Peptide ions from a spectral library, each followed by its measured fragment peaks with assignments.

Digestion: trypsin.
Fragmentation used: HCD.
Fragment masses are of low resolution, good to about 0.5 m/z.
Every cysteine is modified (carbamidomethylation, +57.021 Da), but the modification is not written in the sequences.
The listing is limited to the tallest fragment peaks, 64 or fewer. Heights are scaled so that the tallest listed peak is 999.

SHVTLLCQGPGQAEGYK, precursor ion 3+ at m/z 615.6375
147.06	238	y1
155.11	105	?
172.08	91	?
178.03	254	?
183.02	88	?
186.09	82	?
198.09	122	?
201.05	101	?
209.99	590	?
212.06	88	?
225.11	611	b2
283.06	232	?
288.98	195	?
310.17	109	y2
323.14	101	?
324.10	506	b3
336.04	111	?
338.08	98	?
339.95	140	?
346.05	108	?
367.10	365	y3
369.16	80	?
393.07	108	?
407.04	302	?
407.41	114	?
425.19	563	b4 or y8(2+)
436.18	84	?
451.17	95	?
478.09	153	?
492.21	100	?
494.22	81	?
496.15	202	y4
505.20	95	?
510.24	237	a5
520.27	723	b5-H2O
521.28	141	b5-H2O 13C
522.04	81	?
524.18	80	?
538.27	886	b5
539.20	107	b5 13C
567.22	459	y5
597.12	88	?
623.39	172	?
632.20	100	?
633.29	222	b6-H2O
651.27	759	b6
651.67	101	?
652.25	97	?
675.17	97	?
678.30	113	y6-NH3
695.23	192	y6
698.23	89	?
703.29	102	?
720.38	80	?
752.28	589	y7
753.24	191	y7 13C
811.39	220	b7
831.34	106	?
849.36	999	y8
850.32	201	y8 13C
871.33	109	?
906.37	806	y9
907.34	236	y9 13C
1017.37	301	?
Reliability: confident, 99%

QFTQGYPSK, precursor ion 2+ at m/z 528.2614
110.04	181	?
115.01	191	?
119.08	146	?
120.01	286	imm. F
129.09	203	y1-H2O
130.01	128	?
132.99	77	?
136.05	114	imm. Y
147.08	228	y1
156.13	69	?
157.10	76	?
159.99	233	?
161.01	98	?
165.02	208	?
175.04	112	?
178.06	632	?
179.02	85	?
183.08	236	?
185.06	140	?
186.00	85	?
191.96	69	?
194.05	82	?
198.96	85	?
210.07	290	?
211.07	119	?
212.03	128	?
213.04	91	?
216.12	105	y2-H2O
230.06	219	?
231.10	370	?
234.04	271	y2
248.12	210	a2
250.97	91	?
252.15	80	?
258.09	118	b2-H2O
260.00	102	?
262.08	70	?
311.98	74	?
313.18	97	y3-H2O
314.86	70	?
320.06	72	?
331.17	999	y3
332.12	181	?
351.49	68	?
359.08	74	b3-H2O
364.03	67	?
382.04	71	?
414.18	204	?
485.12	83	?
494.26	72	y4
519.13	74	?
544.24	182	b5-H2O
545.07	74	?
551.32	99	y5
658.22	84	?
662.23	129	?
679.32	198	y6
707.27	124	b6-H2O
708.25	67	?
727.34	83	?
780.27	110	y7
818.32	183	?
819.29	157	?
933.44	70	?
Reliability: confident, 98%

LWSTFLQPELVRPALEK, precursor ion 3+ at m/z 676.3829
147.08	38	y1
158.03	20	?
159.03	126	imm. W
169.06	17	?
171.01	18	?
187.07	92	?
189.06	18	?
199.05	20	?
221.09	39	?
227.13	38	?
233.16	66	?
242.14	25	?
246.18	22	?
249.06	44	?
255.05	23	?
258.09	20	y2-H2O
261.12	47	?
272.17	209	a2
273.12	35	?
274.07	23	?
300.13	133	b2
300.97	18	?
318.13	242	b5(2+)
336.04	103	?
362.10	21	?
389.15	29	y3
421.17	34	?
449.12	45	?
550.12	17	?
557.28	29	y5
567.25	31	y10-H2O(2+)
567.90	19	?
576.28	149	y10(2+)
576.84	48	?
595.26	20	?
631.30	32	y11-H2O(2+)
631.83	112	?
632.27	42	?
679.29	17	?
713.37	33	y6
714.25	20	y6 13C
770.27	23	?
812.41	44	y7
813.43	22	y7 13C
925.54	76	y8
926.55	35	y8 13C
1005.53	79	?
1006.54	25	?
1023.57	131	?
1024.47	25	?
1054.51	52	y9
1133.64	37	y10-H2O
1134.48	22	y10-H2O 13C
1135.50	20	?
1151.60	999	y10
1152.57	320	y10 13C
1153.58	100	?
1261.70	24	y11-H2O
1262.64	71	y11-NH3
1263.65	42	y11-NH3 13C
1279.67	165	y11
1280.69	55	y11 13C
1392.80	51	y12
1393.75	17	y12 13C
Reliability: confident, 99%

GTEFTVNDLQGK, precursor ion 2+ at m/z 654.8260
120.05	354	imm. F
129.13	311	y1-H2O
130.05	254	?
131.08	292	a2
141.03	475	b2-H2O
147.08	183	y1
159.03	442	b2
178.14	148	?
179.16	149	?
186.07	201	y2-H2O
204.18	330	y2
223.15	562	?
224.08	282	?
231.13	325	?
242.05	404	?
249.07	324	?
251.14	460	?
252.21	359	?
269.98	885	b3-H2O
288.03	284	b3
314.16	302	y3-H2O
315.10	508	?
324.14	144	?
328.16	150	?
329.06	184	?
330.19	165	?
332.12	876	y3
343.00	334	?
345.17	144	?
360.07	209	?
371.33	142	?
389.11	160	?
413.17	227	?
414.12	149	?
430.19	145	?
439.14	149	?
442.14	176	?
445.28	437	y4
453.25	155	?
454.21	245	?
459.18	191	?
518.19	184	b5-H2O
525.09	200	?
560.20	447	y5
570.11	149	?
595.16	274	?
652.15	325	?
657.36	145	y6-NH3
674.37	999	y6
675.36	310	y6 13C
712.41	159	?
713.35	187	?
751.36	217	?
773.24	327	y7
773.57	179	?
857.44	188	y8-NH3
874.33	630	y8
875.49	225	y8 13C
934.25	220	?
935.42	151	?
958.41	175	?
1021.60	317	y9
1057.48	165	?
1090.38	173	?
Reliability: confident, 99%